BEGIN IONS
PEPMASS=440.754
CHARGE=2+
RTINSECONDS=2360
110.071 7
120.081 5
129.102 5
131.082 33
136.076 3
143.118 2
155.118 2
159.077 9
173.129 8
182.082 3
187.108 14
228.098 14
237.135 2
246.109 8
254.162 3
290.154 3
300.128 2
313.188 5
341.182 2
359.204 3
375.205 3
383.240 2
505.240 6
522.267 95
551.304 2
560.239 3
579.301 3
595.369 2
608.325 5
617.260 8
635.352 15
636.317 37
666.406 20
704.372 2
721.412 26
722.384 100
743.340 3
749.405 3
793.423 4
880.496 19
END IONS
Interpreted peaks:
- 595.37: y5
- 666.41: y6 +A
- 383.24: y7 2+ +V
- 579.30: b5
- 290.15: b5 2+
- 636.32: b6 +G
- 749.41: b7 +I
- 375.21: b7 2+
- 187.11: a2
- 551.30: a5
- 608.33: a6
- 721.41: a7
- 880.50: p
- 110.07: imm(H)
Potential peptides:
1) DVARHGIL | 0.99
Modified residues: none; Formula: C38H65N13O11; Monoisotopic mass: 879.4926 Da; Matched intensity: 29%; Cleavages seen: 6 of 7; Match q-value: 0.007; From protein: Rho GTPase-activating protein 8 (ARHGAP8, P85298); Taxon: Homo sapiens

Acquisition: Species sampled: Homo sapiens. The sample: material: primary tumor tissue (colon); clinical group: colorectal adenocarcinoma; extract: HLA class I peptides (W6/32 immunoprecipitation). Peptides analyzed as is, no protease digest. These spectra were measured on Orbitrap Ascend.